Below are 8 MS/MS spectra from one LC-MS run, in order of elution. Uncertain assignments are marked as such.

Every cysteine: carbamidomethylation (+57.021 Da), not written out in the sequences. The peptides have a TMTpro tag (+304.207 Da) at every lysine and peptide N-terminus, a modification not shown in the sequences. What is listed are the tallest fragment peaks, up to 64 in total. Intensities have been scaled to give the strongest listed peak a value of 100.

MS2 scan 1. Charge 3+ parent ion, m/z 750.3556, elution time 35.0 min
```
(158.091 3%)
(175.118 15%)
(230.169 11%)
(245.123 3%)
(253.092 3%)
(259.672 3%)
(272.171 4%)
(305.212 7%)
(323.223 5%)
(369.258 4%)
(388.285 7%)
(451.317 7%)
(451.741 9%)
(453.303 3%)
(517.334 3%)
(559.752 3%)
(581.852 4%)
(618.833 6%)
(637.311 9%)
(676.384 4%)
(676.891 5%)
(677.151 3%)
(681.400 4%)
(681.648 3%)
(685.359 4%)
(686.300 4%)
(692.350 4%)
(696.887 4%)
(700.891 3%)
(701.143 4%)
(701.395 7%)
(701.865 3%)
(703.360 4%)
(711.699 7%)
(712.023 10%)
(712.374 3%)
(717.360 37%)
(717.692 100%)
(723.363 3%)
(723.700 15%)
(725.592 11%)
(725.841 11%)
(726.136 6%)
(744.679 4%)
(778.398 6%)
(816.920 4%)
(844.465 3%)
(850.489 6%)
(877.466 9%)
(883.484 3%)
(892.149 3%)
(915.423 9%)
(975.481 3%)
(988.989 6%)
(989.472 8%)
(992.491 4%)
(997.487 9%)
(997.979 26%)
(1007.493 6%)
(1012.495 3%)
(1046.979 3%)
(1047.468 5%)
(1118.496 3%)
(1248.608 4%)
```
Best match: GRWES(ph)QQDVSQTTVSR via the M+1 peak (prob. 0.90)
Ion assignments: 158.091 is y1-NH3+; 175.118 is y1+; 245.123 is y2-NH3+; 259.672 is b2++; 305.212 is cleaved tag; 451.741 is b5-H3PO4++; 637.311 is b8-H3PO4++; 686.300 is b8++; 717.360 is p-H3PO4+++; 717.692 is p-H3PO4+++ M+1; 778.398 is y7+; 877.466 is y8+; 992.491 is y9+; 1248.608 is y11+

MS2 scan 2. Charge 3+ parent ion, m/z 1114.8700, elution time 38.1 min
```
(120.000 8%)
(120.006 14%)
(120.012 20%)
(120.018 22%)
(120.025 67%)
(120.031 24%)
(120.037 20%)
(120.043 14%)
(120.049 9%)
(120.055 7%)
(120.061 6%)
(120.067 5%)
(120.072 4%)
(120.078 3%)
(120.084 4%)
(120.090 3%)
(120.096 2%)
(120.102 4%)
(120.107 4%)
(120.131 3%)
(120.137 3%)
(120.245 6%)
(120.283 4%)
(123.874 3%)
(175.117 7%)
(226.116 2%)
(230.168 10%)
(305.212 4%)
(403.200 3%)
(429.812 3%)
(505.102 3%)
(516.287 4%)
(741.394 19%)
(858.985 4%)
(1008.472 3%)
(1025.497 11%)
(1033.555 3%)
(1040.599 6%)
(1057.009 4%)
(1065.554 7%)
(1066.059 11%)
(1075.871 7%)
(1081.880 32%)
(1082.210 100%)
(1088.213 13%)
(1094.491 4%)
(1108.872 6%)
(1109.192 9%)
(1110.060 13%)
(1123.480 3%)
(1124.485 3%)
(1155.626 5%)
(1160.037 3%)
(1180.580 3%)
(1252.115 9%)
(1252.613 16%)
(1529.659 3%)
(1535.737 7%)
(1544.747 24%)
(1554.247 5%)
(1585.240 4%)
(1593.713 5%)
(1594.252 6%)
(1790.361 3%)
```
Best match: GMKDDKEEEEDGTGS(ph)PQLNNR via the M+1 peak (prob. 0.85); else another sequence or form (prob. 0.15)
Ion assignments: 175.117 is y1+; 305.212 is cleaved tag; 403.200 is y3+; 516.287 is y4+; 741.394 is y6+; 858.985 is b7++; 1025.497 is y10-H3PO4+; 1040.599 is b4+; 1081.880 is p-H3PO4+++; 1082.210 is p-H3PO4+++ M+1; 1110.060 is b11++; 1123.480 is y10+; 1124.485 is y10+ M+1; 1155.626 is b5+; 1160.037 is y18-H3PO4++; 1180.580 is b13-NH3++; 1252.115 is b15-H3PO4++; 1252.613 is b15-H3PO4++ M+1

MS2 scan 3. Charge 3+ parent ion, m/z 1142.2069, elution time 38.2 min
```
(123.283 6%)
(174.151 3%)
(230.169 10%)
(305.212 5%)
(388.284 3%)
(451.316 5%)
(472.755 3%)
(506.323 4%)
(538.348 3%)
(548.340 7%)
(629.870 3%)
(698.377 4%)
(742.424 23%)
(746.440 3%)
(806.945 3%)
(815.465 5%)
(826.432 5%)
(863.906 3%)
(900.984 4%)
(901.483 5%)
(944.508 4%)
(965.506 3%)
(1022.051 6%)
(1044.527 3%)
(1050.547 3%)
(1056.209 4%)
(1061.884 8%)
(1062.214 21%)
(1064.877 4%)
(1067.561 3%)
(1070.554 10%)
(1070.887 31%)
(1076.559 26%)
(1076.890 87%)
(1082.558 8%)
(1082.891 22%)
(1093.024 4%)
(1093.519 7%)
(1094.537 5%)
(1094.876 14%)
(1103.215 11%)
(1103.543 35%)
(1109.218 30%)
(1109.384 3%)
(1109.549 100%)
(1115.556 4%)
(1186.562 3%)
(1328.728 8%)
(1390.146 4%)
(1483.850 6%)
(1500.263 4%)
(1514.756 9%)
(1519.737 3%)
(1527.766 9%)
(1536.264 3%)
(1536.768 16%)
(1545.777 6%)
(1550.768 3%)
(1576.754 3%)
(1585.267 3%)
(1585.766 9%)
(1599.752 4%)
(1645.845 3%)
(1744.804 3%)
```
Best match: SRPTS(ph)EGS(ph)DIESTEPQKQCSK via the M+1 peak (prob. 0.90)
Ion assignments: 305.212 is cleaved tag; 451.316 is y1+; 472.755 is b6-H3PO4++; 538.348 is y2+; 548.340 is b2+; 629.870 is y5++; 698.377 is y3+; 742.424 is y7++; 746.440 is b4+; 806.945 is y8++; 815.465 is b5-H3PO4+; 826.432 is y4+; 900.984 is y10++; 901.483 is y10++ M+1; 944.508 is b6-H3PO4+; 965.506 is y11++; 1022.051 is y12++; 1070.554 is y13-H2O++; 1109.218 is p-H3PO4+++; 1109.549 is p-H3PO4+++ M+1; 1483.850 is y7+

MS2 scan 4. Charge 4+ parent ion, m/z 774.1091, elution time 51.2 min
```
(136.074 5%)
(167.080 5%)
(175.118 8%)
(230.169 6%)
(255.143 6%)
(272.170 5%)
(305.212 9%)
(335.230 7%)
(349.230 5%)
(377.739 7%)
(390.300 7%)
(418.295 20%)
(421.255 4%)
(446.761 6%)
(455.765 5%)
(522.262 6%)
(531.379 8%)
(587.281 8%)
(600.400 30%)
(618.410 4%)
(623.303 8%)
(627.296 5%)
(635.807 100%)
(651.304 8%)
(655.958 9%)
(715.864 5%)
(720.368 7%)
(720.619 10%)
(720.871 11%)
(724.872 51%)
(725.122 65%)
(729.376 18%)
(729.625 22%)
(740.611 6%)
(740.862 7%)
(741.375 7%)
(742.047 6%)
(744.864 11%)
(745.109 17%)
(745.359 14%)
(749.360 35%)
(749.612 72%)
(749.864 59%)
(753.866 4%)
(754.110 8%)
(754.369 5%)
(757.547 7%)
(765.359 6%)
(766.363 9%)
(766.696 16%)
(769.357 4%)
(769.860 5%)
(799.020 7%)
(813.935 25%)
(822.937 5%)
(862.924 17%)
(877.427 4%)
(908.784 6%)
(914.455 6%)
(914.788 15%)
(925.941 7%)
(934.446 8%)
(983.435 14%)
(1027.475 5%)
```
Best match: IIS(ph)PGSSTPSSTRS(ph)PPPGRDESYPR via the M+1 peak (prob. 0.65); else IISPGS(ph)STPSSTRS(ph)PPPGRDESYPR via the M+1 peak (prob. 0.05); else another sequence or form (prob. 0.30)
These differ only in where the modification sits.
Ion assignments (best match): 136.074 is imm Y; 175.118 is y1+; 255.143 is y2-NH3+; 272.170 is y2+; 305.212 is cleaved tag; 390.300 is a1+; 418.295 is b1+; 522.262 is y4+; 531.379 is b2+; 587.281 is y10++; 600.400 is b3-H3PO4+; 627.296 is y11-NH3++; 635.807 is y11++; 651.304 is y5+; 655.958 is y17+++; 749.360 is p-H3PO4++++; 749.612 is p-H3PO4++++ M+1; 749.864 is p-H3PO4++++ M+2; 769.357 is p-H2O++++; 799.020 is y22+++; 862.924 is b14-H3PO4++; 934.446 is y17-H3PO4++; 983.435 is y17++

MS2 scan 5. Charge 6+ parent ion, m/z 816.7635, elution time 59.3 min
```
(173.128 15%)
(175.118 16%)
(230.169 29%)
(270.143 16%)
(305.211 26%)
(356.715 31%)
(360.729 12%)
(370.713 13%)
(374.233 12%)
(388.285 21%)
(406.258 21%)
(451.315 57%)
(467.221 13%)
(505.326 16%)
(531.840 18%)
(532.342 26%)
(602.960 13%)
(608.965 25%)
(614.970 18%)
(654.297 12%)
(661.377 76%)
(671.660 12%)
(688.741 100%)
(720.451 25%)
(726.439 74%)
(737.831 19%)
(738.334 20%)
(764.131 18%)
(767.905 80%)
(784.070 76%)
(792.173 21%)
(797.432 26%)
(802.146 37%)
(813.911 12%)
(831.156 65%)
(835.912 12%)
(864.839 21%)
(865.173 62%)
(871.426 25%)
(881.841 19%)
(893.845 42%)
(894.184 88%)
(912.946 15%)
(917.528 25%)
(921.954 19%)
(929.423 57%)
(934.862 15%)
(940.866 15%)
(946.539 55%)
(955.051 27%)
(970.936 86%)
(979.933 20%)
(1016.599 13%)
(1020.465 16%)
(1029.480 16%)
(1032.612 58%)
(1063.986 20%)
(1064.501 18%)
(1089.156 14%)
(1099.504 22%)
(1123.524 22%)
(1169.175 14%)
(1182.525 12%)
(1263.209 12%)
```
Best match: TVSS(ph)PPTS(ph)PRPGSAATVSASTSNIIPPRHQKPAGAPATK via the M+1 peak (prob. 0.70); else TVS(ph)SPPTS(ph)PRPGSAATVSASTSNIIPPRHQKPAGAPATK via the M+1 peak (prob. 0.15); else TVSS(ph)PPT(ph)SPRPGSAATVSASTSNIIPPRHQKPAGAPATK via the M+1 peak (prob. 0.05)
These differ only in where the modification sits.
Ion assignments (best match): 270.143 is int PAT; 305.211 is cleaved tag; 360.729 is y4++; 406.258 is b1+; 451.315 is y1+; 505.326 is b2+; 661.377 is b4-H3PO4+; 688.741 is y14+++; 720.451 is y4+; 726.439 is y15+++; 737.831 is b10++; 738.334 is b10++ M+1; 764.131 is y16+++; 802.146 is y17+++; 831.156 is y18+++; 864.839 is y19+++; 865.173 is y19+++ M+1; 893.845 is y20+++; 894.184 is y20+++ M+1; 917.528 is y21+++; 929.423 is b15++; 946.539 is y22+++; 970.936 is b16-H2O++; 979.933 is b16++; 1016.599 is y8+; 1020.465 is b17-H2O++; 1029.480 is b17++; 1032.612 is y14++; 1063.986 is b18-H2O++; 1089.156 is y15++; 1099.504 is b19-H2O++; 1123.524 is b8-H3PO4+

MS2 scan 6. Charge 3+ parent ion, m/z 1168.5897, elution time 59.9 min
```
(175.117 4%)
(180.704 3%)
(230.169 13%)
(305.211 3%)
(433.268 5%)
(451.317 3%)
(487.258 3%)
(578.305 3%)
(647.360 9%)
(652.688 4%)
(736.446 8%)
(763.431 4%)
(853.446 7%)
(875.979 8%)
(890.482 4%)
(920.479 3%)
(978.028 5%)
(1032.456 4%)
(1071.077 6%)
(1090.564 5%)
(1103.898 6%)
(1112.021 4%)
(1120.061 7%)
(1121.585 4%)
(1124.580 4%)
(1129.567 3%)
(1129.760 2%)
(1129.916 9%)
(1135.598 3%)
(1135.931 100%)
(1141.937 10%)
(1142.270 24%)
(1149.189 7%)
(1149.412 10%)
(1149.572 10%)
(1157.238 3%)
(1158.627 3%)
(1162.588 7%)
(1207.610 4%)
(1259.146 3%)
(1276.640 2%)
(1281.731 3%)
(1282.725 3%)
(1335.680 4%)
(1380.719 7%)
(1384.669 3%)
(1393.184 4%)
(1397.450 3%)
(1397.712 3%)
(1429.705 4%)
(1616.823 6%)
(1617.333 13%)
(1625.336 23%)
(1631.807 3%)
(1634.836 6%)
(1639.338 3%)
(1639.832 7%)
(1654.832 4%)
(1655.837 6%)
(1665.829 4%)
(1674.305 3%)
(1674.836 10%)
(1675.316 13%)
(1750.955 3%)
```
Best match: QVDLESNPQNRS(ph)PESRPSVVYPSTK via the M+1 peak (prob. 0.60); else QVDLESNPQN(deam)RS(ph)PESRPSVVYPSTK (prob. 0.20); else QVDLESNPQ(deam)NRS(ph)PESRPSVVYPSTK (prob. 0.10)
The extra dalton could be deamidation or an isotope peak.
Ion assignments (best match): 305.211 is cleaved tag; 433.268 is b1+; 451.317 is y1+; 647.360 is b3+; 736.446 is y4+; 875.979 is y13++; 1090.564 is b7+; 1135.598 is p-H3PO4+++; 1135.931 is p-H3PO4+++ M+1; 1149.572 is y17-H2O++; 1162.588 is p-NH3+++; 1281.731 is y9+; 1282.725 is y9+ M+1; 1429.705 is b10+; 1654.832 is b12-H3PO4+; 1655.837 is b12-H3PO4+ M+1; 1750.955 is y13+

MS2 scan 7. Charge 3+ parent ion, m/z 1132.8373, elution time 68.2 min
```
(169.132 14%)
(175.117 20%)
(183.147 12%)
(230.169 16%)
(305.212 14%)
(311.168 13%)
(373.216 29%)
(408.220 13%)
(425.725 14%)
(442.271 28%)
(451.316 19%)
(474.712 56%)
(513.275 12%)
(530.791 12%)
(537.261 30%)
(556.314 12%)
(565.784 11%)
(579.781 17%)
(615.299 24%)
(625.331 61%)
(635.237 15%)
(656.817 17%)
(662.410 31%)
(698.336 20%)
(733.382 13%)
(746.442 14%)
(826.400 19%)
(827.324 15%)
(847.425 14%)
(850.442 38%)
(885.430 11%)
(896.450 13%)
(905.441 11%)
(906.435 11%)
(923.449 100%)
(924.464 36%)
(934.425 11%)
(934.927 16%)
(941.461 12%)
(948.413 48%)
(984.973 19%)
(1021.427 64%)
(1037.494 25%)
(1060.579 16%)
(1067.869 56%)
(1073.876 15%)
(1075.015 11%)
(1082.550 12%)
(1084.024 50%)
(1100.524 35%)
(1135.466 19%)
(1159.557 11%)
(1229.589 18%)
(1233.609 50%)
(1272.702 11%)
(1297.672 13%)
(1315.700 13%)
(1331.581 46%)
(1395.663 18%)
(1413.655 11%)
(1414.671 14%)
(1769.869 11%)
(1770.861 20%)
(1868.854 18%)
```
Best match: HGGS(ph)PQPLAT(ph)TPLSQEPVNPPSEAS(ph)PTR (prob. 0.40); else HGGS(ph)PQPLATTPLS(ph)QEPVNPPSEAS(ph)PTR (prob. 0.35); else HGGS(ph)PQPLATT(ph)PLSQEPVNPPSEAS(ph)PTR (prob. 0.20)
These differ only in where the modification sits.
Ion assignments (best match): 175.117 is y1+; 305.212 is cleaved tag; 311.168 is int PVN; 373.216 is y3+; 408.220 is int PVNP; 425.725 is b6-H3PO4++; 442.271 is b1+; 474.712 is b6++; 513.275 is y5-H3PO4+; 530.791 is b8-H3PO4++; 556.314 is b3+; 579.781 is b8++; 615.299 is b9++; 625.331 is b4-H3PO4+; 656.817 is b10-H3PO4++; 826.400 is y8-H3PO4+; 827.324 is y7+; 850.442 is b6-H3PO4+; 923.449 is y9-H3PO4+; 934.425 is y17-H2O++; 934.927 is y17-NH3++; 948.413 is b6+; 1021.427 is y9+; 1037.494 is y10-H3PO4+; 1060.579 is b8-H3PO4+; 1135.466 is y10+; 1229.589 is b9+; 1233.609 is y12-H3PO4+; 1331.581 is y12+

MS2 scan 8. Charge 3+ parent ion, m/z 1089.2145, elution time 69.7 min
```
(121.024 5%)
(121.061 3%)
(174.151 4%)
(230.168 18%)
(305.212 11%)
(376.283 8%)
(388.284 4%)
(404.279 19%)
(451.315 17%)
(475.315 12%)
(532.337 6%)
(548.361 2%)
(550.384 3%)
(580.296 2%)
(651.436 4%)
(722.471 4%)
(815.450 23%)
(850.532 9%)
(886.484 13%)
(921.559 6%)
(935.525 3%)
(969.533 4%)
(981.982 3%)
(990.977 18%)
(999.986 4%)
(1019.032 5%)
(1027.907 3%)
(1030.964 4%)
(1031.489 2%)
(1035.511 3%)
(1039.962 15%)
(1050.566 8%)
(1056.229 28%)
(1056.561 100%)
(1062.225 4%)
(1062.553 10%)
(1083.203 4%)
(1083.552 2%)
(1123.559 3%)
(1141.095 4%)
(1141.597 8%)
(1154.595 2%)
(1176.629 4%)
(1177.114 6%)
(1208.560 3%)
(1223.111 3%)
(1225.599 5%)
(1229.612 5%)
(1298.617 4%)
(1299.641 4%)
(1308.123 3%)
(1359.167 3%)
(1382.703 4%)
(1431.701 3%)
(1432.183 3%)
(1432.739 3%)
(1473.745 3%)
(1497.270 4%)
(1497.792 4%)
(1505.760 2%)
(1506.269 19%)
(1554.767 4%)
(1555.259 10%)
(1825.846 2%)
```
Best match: VAGPADAPMDS(ph)GAEEEKAGAATVK via the M+1 peak (prob. 0.99)
Ion assignments: 305.212 is cleaved tag; 376.283 is a1+; 404.279 is b1+; 451.315 is y1+; 475.315 is b2+; 532.337 is b3+; 550.384 is y2+; 651.436 is y3+; 722.471 is y4+; 815.450 is b6+; 850.532 is y6+; 886.484 is b7+; 921.559 is y7+; 969.533 is y14-H3PO4++; 1056.229 is p-H3PO4+++; 1056.561 is p-H3PO4+++ M+1; 1083.203 is p-NH3+++; 1123.559 is b17-H3PO4++; 1141.095 is y17-H3PO4++; 1141.597 is y17-H3PO4++ M+1; 1223.111 is b20-H3PO4++; 1225.599 is y18++; 1229.612 is b10+; 1298.617 is b11-H3PO4+

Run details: Organisms in this study: Homo sapiens and Bos taurus. Recorded for this sample: strain: Expi293; material: cell line tryptic peptides; treatment: pooled quench conditions; extract: phosphopeptide enriched (Zr IMAC); pooled channels: Tris, hydroxylamine, methylamine quench. enzyme=trypsin. Data were collected with HCD fragmentation on Orbitrap Ascend.